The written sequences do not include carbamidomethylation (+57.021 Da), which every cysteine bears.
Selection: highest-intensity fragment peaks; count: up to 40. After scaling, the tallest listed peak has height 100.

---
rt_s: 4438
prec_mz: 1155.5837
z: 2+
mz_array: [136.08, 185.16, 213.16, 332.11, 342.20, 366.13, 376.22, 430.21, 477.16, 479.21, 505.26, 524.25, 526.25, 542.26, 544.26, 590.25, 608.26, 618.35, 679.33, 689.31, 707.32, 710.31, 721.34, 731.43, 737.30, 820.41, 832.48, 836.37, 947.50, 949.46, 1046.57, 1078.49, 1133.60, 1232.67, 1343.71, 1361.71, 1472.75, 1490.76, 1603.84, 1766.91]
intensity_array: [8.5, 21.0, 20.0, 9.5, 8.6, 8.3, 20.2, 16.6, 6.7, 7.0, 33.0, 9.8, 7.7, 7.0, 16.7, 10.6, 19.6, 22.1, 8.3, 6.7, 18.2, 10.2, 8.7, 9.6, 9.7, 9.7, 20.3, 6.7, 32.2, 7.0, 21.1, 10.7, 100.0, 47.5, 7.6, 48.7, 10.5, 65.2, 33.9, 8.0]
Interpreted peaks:
136.08 → imm(Y)
185.16 → a2+
213.16 → b2+
332.11 → internal ESD
342.20 → b3+
366.13 → internal SDY
376.22 → y4+
479.21 → internal SDYL
505.26 → y5+
526.25 → b5-H2O+
544.26 → b5+
618.35 → y6+
679.33 → a6+
689.31 → b6-H2O+
707.32 → b6+
731.43 → y7+
820.41 → b7+
832.48 → y8+
947.50 → y9+
949.46 → b8+
1046.57 → y10+
1078.49 → b9+
1133.60 → y11+
1232.67 → y12+
1343.71 → y13-H2O+
1361.71 → y13+
1472.75 → y14-H2O+
1490.76 → y14+
1603.84 → y15+
1766.91 → y16+
Candidate sequences: {"LVESDYLEEVSVDTLIEGATK": "confident"}
Monoisotopic mass: 2309.1526 Da
Explained intensity: 86%
Backbone bonds with an ion: 15 of 20
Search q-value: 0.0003
Stretches of unproven order: L1-V2, S4-D5, G18-K21

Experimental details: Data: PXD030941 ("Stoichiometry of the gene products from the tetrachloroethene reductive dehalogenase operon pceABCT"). The digestion used trypsin. Data were collected on Orbitrap Exploris 480.